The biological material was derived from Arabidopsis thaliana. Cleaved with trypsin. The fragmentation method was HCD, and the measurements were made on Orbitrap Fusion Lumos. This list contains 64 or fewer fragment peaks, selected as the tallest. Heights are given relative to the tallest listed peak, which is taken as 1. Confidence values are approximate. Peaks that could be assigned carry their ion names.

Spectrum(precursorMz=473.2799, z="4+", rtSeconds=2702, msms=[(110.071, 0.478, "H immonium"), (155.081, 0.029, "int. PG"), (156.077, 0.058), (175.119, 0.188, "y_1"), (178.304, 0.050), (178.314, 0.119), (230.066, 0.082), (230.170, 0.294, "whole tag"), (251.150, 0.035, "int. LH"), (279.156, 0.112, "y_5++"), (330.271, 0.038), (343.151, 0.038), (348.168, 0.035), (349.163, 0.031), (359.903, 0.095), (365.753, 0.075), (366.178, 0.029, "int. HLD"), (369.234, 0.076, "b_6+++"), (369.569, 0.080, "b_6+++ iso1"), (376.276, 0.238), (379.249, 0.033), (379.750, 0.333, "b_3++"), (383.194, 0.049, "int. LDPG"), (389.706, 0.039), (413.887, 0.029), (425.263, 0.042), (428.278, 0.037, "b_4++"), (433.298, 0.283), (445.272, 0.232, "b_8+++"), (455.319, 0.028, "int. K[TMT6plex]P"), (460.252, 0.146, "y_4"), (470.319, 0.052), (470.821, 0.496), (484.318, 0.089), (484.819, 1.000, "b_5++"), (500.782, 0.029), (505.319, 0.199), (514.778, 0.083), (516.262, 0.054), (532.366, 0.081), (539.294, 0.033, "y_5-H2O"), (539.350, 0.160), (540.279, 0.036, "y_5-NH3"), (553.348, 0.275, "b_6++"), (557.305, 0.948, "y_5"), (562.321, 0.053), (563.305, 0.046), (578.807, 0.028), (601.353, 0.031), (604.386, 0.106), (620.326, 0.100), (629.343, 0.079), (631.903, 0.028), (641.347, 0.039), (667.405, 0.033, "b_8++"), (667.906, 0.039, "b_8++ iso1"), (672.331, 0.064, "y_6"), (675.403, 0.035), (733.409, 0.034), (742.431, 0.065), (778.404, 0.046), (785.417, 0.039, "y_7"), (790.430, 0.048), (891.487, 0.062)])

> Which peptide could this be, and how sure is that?
[TMT6plex]-NGK[TMT6plex]PLHLDPGLDR - confident, 99%
Likely co-fragmented peptide: [TMT6plex]-DNGLLLHIHR (3+), giving 425.263 is y_3 | 516.262 is b_3 | 562.321 is y_4 | 629.343 is b_4 | 675.403 is y_5 | 742.431 is b_5